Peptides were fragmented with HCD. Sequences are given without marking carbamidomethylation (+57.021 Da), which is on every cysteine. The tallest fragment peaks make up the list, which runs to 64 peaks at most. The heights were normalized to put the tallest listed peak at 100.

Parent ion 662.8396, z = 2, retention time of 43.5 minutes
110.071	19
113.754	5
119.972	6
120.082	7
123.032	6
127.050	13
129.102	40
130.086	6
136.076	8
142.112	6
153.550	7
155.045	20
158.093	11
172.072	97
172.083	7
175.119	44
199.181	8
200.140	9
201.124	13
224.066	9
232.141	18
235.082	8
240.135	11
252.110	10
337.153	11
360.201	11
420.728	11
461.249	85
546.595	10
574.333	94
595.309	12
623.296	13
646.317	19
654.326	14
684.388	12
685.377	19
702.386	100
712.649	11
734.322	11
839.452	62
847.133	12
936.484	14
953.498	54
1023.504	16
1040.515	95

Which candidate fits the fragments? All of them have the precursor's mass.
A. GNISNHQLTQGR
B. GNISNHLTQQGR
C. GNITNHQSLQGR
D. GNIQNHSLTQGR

The answer is A.

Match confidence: 0.99
Peak identities: 110.071 (immonium H); 155.045 (b(2)-NH3+); 158.093 (y(1)-NH3+); 172.072 (b(2)+); 175.119 (y(1)+); 201.124 (internal IS); 232.141 (y(2)+); 252.110 (internal NH); 360.201 (y(3)+); 461.249 (y(4)+); 574.333 (y(5)+); 623.296 (b(6)+); 654.326 (parent-NH3++); 684.388 (y(6)-H2O+); 702.386 (y(6)+); 734.322 (b(7)-NH3+); 839.452 (y(7)+); 953.498 (y(8)+); 1023.504 (y(9)-NH3+); 1040.515 (y(9)+)